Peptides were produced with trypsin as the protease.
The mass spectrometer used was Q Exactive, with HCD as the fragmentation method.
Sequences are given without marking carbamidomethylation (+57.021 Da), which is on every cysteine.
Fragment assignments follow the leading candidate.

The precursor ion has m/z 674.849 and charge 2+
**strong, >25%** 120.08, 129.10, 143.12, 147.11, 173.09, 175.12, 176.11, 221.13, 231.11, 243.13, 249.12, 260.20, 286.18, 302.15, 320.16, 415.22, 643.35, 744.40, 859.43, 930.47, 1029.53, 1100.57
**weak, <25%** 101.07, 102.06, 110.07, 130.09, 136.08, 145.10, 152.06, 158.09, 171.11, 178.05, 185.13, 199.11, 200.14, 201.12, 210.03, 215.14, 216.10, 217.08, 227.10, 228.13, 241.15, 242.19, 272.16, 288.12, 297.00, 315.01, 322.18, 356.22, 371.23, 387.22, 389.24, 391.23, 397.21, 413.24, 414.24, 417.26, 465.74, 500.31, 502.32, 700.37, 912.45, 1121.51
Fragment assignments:
| m/z | ion |
|---|---|
| 175.12 | y1 |
| 417.26 | y3 |
| 643.35 | y5 |
| 744.40 | y6 |
| 859.43 | y7 |
| 930.47 | y8 |
| 465.74 | y8(2+) |
| 1029.53 | y9 |
| 1100.57 | y10 |
| 249.12 | b2 |
| 320.16 | b3 |
| 158.09 | y1-17 |
| 912.45 | y8-18 |
| 231.11 | b2-18 |
| 302.15 | b3-18 |
| 221.13 | a2 |
| 143.12 | internal AV-28 |
| 145.10 | internal TA-28 |
| 171.11 | internal AV |
| 173.09 | internal TA |
| 199.11 | internal TP |
| 217.08 | internal DT |
| 227.10 | internal PE |
| 272.16 | internal TAV |
| 288.12 | internal ADT |
| 102.06 | imm. E |
| 120.08 | imm. F |
Likeliest peptide: FTAVADTPENKR - 99%
Molecular formula: C58H93N17O20 | Calculated mass: 1347.6783 Da | Matched intensity: 59% | Bond coverage: 8 of 11 | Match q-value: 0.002 | Measured neutral mass: 1347.683 Da | Order taken from the database: F1-T2, P8-E9, N10-K11